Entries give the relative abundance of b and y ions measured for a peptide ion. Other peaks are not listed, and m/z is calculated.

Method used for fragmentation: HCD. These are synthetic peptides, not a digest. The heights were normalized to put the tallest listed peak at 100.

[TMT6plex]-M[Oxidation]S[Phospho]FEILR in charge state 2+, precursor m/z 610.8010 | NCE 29
<peaks>
175.12/100 y1
288.20/30 y2
377.21/12 b1
401.29/66 y3
544.20/13 b2
677.40/60 y5
820.32/21 b4
844.40/7 y6
933.40/15 b5
1046.48/13 b6
</peaks>

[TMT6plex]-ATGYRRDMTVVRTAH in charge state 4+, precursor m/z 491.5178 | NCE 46
<peaks>
156.08/100 y1
227.11/11 y2
301.21/16 b1
312.19/11 b6(3+)
328.16/5 y3
350.53/30 b7(3+)
389.72/5 b5(2+)
394.21/2 b8(3+)
402.26/10 b2
427.89/6 b9(3+)
457.75/2 y8(2+)
459.28/21 b3
460.91/5 b10(3+)
467.77/3 b6(2+)
484.26/5 y4
493.94/4 b11(3+)
525.29/5 b7(2+)
583.33/7 y5
622.34/5 b4
641.33/3 b9(2+)
690.87/2 b10(2+)
740.40/5 b11(2+)
778.44/4 b5
783.45/3 y7
914.49/5 y8
</peaks>

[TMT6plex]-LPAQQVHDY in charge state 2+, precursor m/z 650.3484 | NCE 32
<peaks>
182.08/1 y1
297.11/4 y2
343.25/45 b1
434.17/59 y3
440.31/2 b2
502.30/22 b7(2+)
511.34/22 b3
533.24/7 y4
559.81/51 b8(2+)
639.40/42 b4
767.46/100 b5
860.39/2 y7
866.53/100 b6
957.44/19 y8
1003.59/1 b7
</peaks>

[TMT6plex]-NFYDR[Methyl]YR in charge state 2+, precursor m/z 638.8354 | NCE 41
<peaks>
175.12/73 y1
338.18/28 y2
344.21/94 b1
467.23/6 y6(2+)
470.25/17 b5(2+)
491.28/97 b2
508.30/28 y3
551.78/20 b6(2+)
623.33/27 y4
654.34/34 b3
769.37/100 b4
786.39/20 y5
</peaks>

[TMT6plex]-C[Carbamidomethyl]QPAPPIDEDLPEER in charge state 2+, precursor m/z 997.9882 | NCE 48
<peaks>
175.12/54 y1
304.16/48 y2
390.20/100 b1
433.20/3 y3
518.26/61 b2
530.26/19 y4
615.31/8 b3
643.34/42 y5
655.32/2 y11(2+)
686.35/13 b4
758.37/3 y6
887.41/4 y7
1002.44/1 y8
</peaks>